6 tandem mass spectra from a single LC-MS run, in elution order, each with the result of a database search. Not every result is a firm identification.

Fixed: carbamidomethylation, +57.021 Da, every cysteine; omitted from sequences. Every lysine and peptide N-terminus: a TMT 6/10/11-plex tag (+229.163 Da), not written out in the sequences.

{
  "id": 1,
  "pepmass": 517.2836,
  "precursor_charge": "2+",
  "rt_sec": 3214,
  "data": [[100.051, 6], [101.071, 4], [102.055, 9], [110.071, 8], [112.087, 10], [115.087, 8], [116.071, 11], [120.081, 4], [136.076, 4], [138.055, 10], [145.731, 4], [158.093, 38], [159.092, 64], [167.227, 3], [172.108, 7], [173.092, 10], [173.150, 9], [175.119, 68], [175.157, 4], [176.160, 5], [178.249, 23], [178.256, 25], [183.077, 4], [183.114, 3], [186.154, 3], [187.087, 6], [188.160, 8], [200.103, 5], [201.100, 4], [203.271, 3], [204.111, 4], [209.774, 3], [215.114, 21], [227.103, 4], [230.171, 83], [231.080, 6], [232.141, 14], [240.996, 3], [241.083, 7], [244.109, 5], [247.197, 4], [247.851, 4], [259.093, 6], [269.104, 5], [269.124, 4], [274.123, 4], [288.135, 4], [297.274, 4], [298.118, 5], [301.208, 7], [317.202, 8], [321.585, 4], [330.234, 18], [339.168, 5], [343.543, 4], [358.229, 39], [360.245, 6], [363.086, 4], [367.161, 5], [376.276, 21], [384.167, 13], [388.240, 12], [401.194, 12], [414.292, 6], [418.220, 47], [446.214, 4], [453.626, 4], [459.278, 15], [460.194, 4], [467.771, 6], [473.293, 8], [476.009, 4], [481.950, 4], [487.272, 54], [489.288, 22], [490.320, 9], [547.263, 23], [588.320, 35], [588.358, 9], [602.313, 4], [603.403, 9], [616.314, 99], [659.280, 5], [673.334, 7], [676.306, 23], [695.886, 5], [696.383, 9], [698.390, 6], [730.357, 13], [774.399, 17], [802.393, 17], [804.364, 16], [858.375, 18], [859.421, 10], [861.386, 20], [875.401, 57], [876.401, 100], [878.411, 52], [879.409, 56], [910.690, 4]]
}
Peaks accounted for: none made
Proposed peptide: no peptide assigned

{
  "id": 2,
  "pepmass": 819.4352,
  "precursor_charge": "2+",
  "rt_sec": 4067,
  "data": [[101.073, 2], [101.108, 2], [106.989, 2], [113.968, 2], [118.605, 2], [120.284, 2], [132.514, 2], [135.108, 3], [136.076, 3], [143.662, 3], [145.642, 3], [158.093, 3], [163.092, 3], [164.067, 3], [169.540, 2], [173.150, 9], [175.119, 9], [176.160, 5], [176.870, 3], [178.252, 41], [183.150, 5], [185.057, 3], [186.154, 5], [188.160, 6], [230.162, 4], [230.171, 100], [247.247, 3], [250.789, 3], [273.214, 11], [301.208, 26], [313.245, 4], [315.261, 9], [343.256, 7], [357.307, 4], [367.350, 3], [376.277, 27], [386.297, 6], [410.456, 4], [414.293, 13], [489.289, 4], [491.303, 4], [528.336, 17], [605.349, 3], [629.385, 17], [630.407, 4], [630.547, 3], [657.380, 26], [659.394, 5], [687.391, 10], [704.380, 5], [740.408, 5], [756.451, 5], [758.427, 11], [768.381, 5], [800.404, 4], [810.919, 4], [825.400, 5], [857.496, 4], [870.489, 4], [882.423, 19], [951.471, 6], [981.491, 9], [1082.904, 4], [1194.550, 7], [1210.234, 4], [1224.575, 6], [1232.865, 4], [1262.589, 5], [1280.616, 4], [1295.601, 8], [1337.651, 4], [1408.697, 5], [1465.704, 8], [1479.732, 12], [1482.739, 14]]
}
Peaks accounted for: none made
Proposed peptide: not identified

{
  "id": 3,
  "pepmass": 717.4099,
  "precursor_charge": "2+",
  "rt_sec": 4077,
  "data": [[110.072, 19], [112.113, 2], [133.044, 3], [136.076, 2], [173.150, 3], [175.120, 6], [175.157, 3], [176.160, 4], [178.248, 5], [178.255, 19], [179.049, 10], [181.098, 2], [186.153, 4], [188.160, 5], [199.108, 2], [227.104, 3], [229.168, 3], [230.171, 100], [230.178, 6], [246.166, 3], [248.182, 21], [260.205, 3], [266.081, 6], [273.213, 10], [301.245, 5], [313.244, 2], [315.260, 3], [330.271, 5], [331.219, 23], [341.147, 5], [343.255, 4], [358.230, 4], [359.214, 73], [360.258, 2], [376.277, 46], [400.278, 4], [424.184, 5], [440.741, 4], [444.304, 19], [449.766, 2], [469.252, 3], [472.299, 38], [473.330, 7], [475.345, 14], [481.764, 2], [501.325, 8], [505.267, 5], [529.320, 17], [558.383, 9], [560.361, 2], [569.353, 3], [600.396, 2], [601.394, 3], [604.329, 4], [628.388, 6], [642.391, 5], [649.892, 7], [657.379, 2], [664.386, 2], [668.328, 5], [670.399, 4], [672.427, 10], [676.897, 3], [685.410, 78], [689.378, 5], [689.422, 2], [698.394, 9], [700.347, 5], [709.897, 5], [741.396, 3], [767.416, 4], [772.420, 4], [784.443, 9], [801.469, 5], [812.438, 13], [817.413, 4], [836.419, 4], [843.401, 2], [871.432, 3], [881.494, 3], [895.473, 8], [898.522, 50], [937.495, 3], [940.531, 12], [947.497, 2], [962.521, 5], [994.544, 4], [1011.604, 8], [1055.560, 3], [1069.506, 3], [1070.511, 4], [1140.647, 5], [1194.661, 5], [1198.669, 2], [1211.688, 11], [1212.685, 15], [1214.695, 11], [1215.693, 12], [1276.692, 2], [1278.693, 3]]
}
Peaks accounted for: [(376.277, "y_1 +K"), (475.345, "y_2 +V"), (962.521, "y_6"), (481.764, "y_6 2+"), (359.214, "b_1 +E"), (472.299, "b_2 +L"), (569.353, "b_3 +P"), (698.394, "b_4 +E"), (812.438, "b_5 +N"), (558.383, "y_3-CH4SO"), (672.427, "y_4-CH4SO"), (801.469, "y_5-CH4SO"), (898.522, "y_6-CH4SO"), (449.766, "y_6-CH4SO 2+"), (1011.604, "y_7-CH4SO"), (895.473, "b_6-CH4SO"), (994.544, "b_7-CH4SO"), (331.219, "a_1"), (444.304, "a_2"), (670.399, "a_4"), (784.443, "a_5"), (685.410, "prec-CH4SO 2+"), (341.147, "internal PEN"), (230.171, "whole tag")]
Proposed peptide: ELPENM[Oxidation]VK (0.90)
Bonds covered: 7 of 7
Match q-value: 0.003
Protein match: Pyridoxamine 5'-phosphate oxidase-related FMN-binding (Dhaf_2326, B8FTC3)
Residues the ladder does not order: none

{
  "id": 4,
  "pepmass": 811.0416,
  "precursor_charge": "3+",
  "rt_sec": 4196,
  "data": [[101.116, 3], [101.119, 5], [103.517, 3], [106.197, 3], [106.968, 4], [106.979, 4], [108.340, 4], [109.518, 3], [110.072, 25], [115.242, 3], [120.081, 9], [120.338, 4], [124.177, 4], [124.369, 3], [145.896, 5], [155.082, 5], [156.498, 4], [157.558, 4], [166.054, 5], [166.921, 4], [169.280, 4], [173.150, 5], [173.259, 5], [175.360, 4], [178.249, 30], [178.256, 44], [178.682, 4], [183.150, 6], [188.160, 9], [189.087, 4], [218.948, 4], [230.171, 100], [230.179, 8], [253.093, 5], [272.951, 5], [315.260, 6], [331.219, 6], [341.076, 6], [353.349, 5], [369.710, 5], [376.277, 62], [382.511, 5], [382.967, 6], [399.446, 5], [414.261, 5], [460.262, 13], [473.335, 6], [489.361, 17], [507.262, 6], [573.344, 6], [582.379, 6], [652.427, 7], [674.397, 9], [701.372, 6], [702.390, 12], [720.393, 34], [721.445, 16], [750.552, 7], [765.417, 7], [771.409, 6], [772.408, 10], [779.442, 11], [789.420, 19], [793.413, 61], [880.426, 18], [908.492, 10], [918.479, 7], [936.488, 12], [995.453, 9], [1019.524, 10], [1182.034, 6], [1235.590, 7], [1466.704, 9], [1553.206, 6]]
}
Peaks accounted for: [(376.277, "y_1 +K"), (720.393, "y_4 +PSC"), (880.426, "y_5 +C"), (995.453, "y_6 +D"), (331.219, "b_1 +T"), (460.262, "b_2 +E"), (573.344, "b_3 +I"), (702.390, "b_4 +E"), (789.420, "b_5 +S"), (936.488, "b_6 +F"), (771.409, "b_5-H2O"), (918.479, "b_6-H2O"), (1019.524, "b_7-CH4SO"), (674.397, "a_4"), (908.492, "a_6"), (110.072, "imm(H)"), (120.081, "imm(F)"), (230.171, "whole tag")]
Proposed peptide: TEIESFM[Oxidation]SEHDCPSCK (0.99)
Bonds covered: 10 of 15
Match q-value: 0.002
Protein match: UvrABC system protein A (uvrA, B8FYX7)
Residues the ladder does not order: M7-H10, P13-C15

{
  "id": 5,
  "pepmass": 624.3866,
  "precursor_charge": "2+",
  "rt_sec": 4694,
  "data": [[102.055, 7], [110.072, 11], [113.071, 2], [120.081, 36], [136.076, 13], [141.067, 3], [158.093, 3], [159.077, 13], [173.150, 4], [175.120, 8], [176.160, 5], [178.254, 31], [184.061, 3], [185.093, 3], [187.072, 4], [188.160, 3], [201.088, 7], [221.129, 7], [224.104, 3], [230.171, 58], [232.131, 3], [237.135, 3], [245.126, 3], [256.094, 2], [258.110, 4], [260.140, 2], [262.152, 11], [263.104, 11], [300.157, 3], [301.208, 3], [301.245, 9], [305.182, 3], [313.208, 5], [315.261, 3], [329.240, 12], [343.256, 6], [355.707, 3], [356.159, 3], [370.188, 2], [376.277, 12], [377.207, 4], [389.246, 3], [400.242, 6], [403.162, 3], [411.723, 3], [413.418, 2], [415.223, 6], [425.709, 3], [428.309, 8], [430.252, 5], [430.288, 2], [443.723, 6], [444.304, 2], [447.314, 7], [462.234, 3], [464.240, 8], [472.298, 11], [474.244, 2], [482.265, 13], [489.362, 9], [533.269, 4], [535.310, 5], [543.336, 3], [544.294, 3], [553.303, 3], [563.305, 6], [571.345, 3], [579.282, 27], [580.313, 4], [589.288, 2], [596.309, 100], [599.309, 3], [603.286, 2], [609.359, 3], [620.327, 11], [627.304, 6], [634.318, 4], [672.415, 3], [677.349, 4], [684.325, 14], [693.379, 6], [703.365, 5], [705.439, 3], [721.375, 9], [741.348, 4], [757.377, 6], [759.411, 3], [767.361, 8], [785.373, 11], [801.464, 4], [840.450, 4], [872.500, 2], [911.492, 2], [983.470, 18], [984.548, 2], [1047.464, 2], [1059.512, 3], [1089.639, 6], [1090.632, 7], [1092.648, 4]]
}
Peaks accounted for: [(376.277, "y_1 +K"), (489.362, "y_2 +L"), (705.439, "y_4 +TD"), (301.208, "b_1 +A"), (430.252, "b_2 +E"), (543.336, "b_3 +I"), (759.411, "b_5 +TD"), (872.500, "b_6 +L"), (102.055, "imm(E)"), (230.171, "whole tag")]
Proposed peptide: AEITDLK (0.35)

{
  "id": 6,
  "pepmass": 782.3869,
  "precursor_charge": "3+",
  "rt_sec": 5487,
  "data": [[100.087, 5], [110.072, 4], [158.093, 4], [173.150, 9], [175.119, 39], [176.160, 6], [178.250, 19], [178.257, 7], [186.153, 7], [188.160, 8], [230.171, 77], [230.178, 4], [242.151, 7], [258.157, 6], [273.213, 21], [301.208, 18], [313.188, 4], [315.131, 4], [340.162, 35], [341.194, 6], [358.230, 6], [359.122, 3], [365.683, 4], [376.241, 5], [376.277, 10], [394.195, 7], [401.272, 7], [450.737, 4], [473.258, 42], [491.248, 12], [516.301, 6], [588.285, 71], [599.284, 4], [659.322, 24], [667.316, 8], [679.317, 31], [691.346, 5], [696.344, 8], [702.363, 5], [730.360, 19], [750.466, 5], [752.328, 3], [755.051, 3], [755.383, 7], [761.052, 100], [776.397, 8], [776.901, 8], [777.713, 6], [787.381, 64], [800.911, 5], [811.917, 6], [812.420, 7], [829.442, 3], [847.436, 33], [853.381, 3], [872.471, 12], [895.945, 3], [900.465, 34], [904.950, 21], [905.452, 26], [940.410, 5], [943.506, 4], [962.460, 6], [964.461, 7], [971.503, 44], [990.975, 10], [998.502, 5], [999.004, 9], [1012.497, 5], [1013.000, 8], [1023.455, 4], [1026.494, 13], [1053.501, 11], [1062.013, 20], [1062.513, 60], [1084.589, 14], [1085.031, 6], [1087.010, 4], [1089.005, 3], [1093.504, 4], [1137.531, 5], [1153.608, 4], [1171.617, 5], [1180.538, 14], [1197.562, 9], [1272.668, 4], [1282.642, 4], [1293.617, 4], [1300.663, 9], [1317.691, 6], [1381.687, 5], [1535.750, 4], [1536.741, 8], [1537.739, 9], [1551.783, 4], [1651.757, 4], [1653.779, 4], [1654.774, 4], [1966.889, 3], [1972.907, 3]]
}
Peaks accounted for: none made
Proposed peptide: unidentified

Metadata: The specimen is from Desulfitobacterium hafniense DCB-2. Cell pellets sonicated, SDS-solubilised, FASP digestion with Lys-C/trypsin, TMT10plex labelling, pooled, OFF-Gel fractionation into 12 fractions; nano RP C18 LC on Orbitrap Fusion Lumos, top-speed DDA with HCD. Experimental condition: strain: DCB-2; material: cells; extract: OFF-Gel peptide fraction; fraction: 02. The proteins were cleaved with trypsin. Recorded with HCD fragmentation (instrument: Orbitrap Fusion Lumos).